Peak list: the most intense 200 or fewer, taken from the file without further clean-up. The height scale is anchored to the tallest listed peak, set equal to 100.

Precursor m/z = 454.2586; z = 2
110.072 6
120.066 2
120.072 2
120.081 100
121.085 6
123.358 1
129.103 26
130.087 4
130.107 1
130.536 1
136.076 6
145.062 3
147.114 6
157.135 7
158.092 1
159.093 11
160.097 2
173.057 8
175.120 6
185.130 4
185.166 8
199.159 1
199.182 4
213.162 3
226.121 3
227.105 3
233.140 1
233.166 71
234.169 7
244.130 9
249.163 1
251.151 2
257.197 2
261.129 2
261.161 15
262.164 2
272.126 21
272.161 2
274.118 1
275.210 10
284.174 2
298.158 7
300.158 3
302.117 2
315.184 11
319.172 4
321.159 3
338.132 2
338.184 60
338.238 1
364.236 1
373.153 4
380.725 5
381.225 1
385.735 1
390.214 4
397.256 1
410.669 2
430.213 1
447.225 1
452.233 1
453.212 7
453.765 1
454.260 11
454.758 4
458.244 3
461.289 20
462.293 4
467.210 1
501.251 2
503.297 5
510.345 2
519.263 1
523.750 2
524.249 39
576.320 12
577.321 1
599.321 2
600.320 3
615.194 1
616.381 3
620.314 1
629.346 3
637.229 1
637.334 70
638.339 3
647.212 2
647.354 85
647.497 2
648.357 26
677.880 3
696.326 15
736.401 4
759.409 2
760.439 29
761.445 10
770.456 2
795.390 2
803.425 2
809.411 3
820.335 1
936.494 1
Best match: FLADWKK
Certainty: 99%
Calculated monoisotopic mass: 906.4963 Da
Precursor mass error: +6.9 ppm
Backbone bonds with an ion: 6 of 6
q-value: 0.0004
Taxon: Acididesulfobacillus acetoxydans
Peak annotations: 120.081 is imm. F | 647.354 is y5 | 233.166 is a2 | 760.439 is y6 | 129.103 is y1-H2O | 648.357 is y5 M+1 | 461.289 is y3 | 261.161 is b2 | 576.320 is y4 | 315.184 is int WK | 159.093 is imm. W | 454.260 is precursor++ | 275.210 is y2 | 761.445 is y6 M+1 | 157.135 is int LA-CO | 234.169 is a2 M+1 | 147.114 is y1 | 121.085 is imm. F M+1 | 380.725 is y6++ | 454.758 is precursor++ M+1 | 185.130 is int LA | 373.153 is int ADW | 130.087 is y1-NH3 | 462.293 is y3 M+1 | 629.346 is y5-H2O | 300.158 is int LAD | 302.117 is int DW | 501.251 is int ADWK | 257.197 is y2-H2O | 262.164 is b2 M+1 | 160.097 is imm. W M+1 | 447.225 is b4 | 381.225 is y6++ M+1 | 577.321 is y4 M+1 | 430.213 is int DWK | 130.107 is y1-H2O M+1 | 274.118 is int DW-CO
Apparently also in the isolation window: DGVIADYR, charge 2, m/z 454.73; its peaks: 173.057 is b2 | 175.120 is y1 | 272.126 is b3 | 338.184 is y2 | 453.212 is y3 | 524.249 is y4 | 637.334 is y5 | 736.401 is y6

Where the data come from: Taxonomy: Acididesulfobacillus acetoxydans. Sample conditions: strain: DSM 29876; material: cells; medium: anoxic basal medium with glycerol and yeast extract; time: mid-exponential phase; treatment: nitrate as electron acceptor (20 mM nitrate). The proteins were cleaved with trypsin. Peptides were fragmented with HCD and the spectra were recorded on Orbitrap Exploris 480.